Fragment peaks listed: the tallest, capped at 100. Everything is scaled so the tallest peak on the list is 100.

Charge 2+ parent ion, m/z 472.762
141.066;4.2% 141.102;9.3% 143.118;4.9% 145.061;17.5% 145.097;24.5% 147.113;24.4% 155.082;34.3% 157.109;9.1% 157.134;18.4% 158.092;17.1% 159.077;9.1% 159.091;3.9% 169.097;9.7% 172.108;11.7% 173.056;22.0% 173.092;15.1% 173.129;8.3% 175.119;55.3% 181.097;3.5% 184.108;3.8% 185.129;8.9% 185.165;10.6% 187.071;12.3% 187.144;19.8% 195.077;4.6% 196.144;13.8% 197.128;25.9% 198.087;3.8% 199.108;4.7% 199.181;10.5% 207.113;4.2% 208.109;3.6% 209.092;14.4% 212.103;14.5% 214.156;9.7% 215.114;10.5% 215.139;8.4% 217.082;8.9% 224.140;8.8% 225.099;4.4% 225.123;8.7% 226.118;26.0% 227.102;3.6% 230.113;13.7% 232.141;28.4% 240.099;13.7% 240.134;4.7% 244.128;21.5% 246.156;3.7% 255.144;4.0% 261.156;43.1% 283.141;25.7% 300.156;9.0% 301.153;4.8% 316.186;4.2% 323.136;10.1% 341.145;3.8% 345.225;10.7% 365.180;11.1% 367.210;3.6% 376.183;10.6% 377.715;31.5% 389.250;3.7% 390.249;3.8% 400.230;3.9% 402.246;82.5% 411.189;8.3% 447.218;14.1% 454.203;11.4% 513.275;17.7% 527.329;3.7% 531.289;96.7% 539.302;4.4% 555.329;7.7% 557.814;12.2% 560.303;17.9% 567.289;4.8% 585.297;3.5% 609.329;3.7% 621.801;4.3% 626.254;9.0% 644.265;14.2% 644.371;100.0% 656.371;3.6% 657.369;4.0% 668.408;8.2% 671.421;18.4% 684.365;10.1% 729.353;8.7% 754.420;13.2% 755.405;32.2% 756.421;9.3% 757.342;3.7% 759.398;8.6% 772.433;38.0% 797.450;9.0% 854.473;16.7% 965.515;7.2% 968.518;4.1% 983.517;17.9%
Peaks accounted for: a2 = 145.10 | b2-H2O = 155.08 | y1-H2O = 157.11 | y1-NH3 = 158.09 | int EG-CO = 159.08 | b2 = 173.09 | y1 = 175.12 | int EG = 187.07 | int TQ-H2O = 212.10 | y2-NH3 = 215.11 | int TQ = 230.11 | y2 = 232.14 | b3-H2O = 283.14 | int LEG = 300.16 | b3 = 301.15 | y3 = 345.23 | y7-H2O^2+ = 377.72 | y4 = 402.25 | y5-H2O = 513.28 | y5 = 531.29 | y6 = 644.37 | y7-H2O = 754.42 | y7-NH3 = 755.41 | y7 = 772.43
Proposed peptides:
* ATQLEGLGR (0.99)
Elemental formula: C39H69N13O14
Monoisotopic mass: 943.5087 Da
Bond coverage: 7 of 8
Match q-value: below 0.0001
Neutral mass: 943.509 Da
Residues the ladder does not order: A1-T2

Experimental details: The sample material stems from Equus caballus. Proteolysis was carried out with trypsin. Method used for fragmentation: HCD.